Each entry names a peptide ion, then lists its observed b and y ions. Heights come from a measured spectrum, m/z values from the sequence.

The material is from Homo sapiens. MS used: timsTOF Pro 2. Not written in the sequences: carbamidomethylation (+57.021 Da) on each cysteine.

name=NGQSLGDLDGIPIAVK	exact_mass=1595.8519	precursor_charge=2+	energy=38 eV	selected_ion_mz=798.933
mass         Abundance    Annotation
300.130      67           b3
317.218      43           y3
387.162      36           b4
430.302      38           y4
527.355      90           y5
557.268      55           b6
640.439      41           y6
672.295      44           b7
697.461      66           y7
785.379      22           b8
812.488      40           y8
925.572      51           y9
1040.599     7            y10
1070.511     19           b11
1097.620     100          y11
1210.704     28           y12
1297.736     9            y13
//

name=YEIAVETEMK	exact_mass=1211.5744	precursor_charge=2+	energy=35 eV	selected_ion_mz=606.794
mass         Abundance    Annotation
293.113      65           b2
407.196      79           y3
508.244      71           y4
736.355      100          y6
806.393      99           b7
807.392      69           y7
920.476      62           y8
1049.518     49           y9
//

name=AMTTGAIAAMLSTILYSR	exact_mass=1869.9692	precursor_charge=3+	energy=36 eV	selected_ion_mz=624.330
mass         Abundance    Annotation
203.085      19           b2
262.151      72           y2
425.214      92           y3
462.202      30           b5
533.239      40           b6
538.298      98           y4
613.334      12           y11++
646.323      90           b7
651.382      49           y5
717.360      28           b8
752.430      43           y6
788.397      27           b9
839.462      100          y7
919.438      37           b10
952.546      52           y8
1083.587     5            y9
1154.624     22           y10
1225.661     31           y11
//

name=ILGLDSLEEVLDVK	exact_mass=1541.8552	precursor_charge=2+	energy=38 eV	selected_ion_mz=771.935
mass         Abundance    Annotation
227.175      32           b2
246.181      68           y2
284.197      100          b3
361.208      13           y3
397.281      32           b4
474.292      38           y4
512.308      37           b5
573.361      54           y5
599.340      34           b6
702.403      36           y6
831.446      76           y7
841.467      20           b8
944.530      63           y8
970.509      5            b9
1031.562     11           y9
1146.589     29           y10
1259.673     36           y11
1297.689     14           b12
1316.694     6            y12
1429.778     23           y13
//

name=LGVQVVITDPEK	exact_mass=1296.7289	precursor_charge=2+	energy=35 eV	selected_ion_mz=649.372
mass         Abundance    Annotation
270.181      25           b3
276.155      34           y2
373.208      100          y3
398.240      20           b4
488.235      55           y4
497.308      27           b5
589.283      45           y5
596.377      24           b6
702.367      74           y6
709.461      19           b7
801.435      82           y7
810.508      16           b8
900.504      97           y8
1028.562     47           y9
1127.631     14           y10
1184.652     16           y11
//

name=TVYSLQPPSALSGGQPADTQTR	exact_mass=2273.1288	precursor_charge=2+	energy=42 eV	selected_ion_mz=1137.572
mass         Abundance    Annotation
404.225      100          y3
505.273      52           y4
692.361      65           b6
788.390      58           y7
789.414      96           b7
1117.523     12           y11
1582.782     27           y16
//

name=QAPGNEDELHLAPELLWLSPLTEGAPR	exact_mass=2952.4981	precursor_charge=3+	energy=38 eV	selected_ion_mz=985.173
mass         Abundance    Annotation
272.172      61           y2
343.209      48           y3
400.230      38           y4
468.220      62           b5
602.783      50           b11++
613.830      30           y11++
670.372      100          y12++
807.892      38           b15++
839.962      41           y15++
840.457      49           y8
864.434      74           b16++
927.489      38           y9
957.473      47           b17++
1014.015     10           b18++
1040.573     44           y10
1057.531     49           b19++
1162.600     69           b21++
1226.653     23           y11
1275.596     30           b12
1339.737     16           y12
1372.649     39           b13
1377.708     38           y25++
1452.821     16           y13
//

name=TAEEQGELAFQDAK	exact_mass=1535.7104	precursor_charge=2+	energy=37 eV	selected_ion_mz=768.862
mass         Abundance    Annotation
218.150      100          y2
302.135      87           b3
333.177      86           y3
431.177      69           b4
461.235      66           y4
559.236      81           b5
608.304      76           y5
616.257      27           b6
679.341      63           y6
745.300      46           b7
792.425      44           y7
858.384      41           b8
921.468      29           y8
929.421      70           b9
978.489      57           y9
1106.548     55           y10
1235.590     35           y11
1364.633     11           y12
//